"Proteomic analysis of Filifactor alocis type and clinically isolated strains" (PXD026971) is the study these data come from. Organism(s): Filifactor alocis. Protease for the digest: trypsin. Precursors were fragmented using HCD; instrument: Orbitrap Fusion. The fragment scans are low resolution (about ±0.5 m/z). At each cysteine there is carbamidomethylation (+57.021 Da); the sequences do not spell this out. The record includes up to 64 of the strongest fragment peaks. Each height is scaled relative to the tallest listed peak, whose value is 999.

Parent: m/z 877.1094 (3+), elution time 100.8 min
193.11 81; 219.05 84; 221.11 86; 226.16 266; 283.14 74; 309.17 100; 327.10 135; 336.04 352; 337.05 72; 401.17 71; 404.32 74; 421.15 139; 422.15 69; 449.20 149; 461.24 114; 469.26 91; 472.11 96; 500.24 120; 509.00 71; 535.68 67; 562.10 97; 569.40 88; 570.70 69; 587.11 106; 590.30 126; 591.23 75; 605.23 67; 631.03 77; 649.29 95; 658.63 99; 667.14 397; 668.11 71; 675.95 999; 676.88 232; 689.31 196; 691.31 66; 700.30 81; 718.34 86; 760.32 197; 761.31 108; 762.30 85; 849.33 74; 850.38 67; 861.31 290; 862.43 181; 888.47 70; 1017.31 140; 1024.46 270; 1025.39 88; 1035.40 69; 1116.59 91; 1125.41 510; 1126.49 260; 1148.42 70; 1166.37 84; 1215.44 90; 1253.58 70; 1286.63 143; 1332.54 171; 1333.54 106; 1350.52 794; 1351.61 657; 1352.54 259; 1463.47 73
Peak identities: y4 = 404.32; y5 +G = 461.24; y6 +E = 590.30; y7 +V = 689.31; y8 +A = 760.32; y9 +T = 861.31; y10 +Y = 1024.46; y11 +T = 1125.41; y12 +Q = 1253.58; y13 +P = 1350.52; y13++ = 675.95; y24++ = 1286.63; b2 +GY = 221.11; b3 +D = 336.04; b4 +I = 449.20; b5 +L = 562.10; b6 +S = 649.29; b8 +AE = 849.33; b10 +VS = 1035.40; b11 +M = 1166.37; a2 = 193.11; a4 = 421.15; y8 isotope = 761.31; y9 isotope = 862.43; y10 isotope = 1025.39; y11 isotope = 1126.49; y13 isotope = 1351.61
Call: GYDILSAEVSMIPQTYTAVEGSAVK [confident, 99%]
Modifications: none; Elemental formula: C116H185N27O40S; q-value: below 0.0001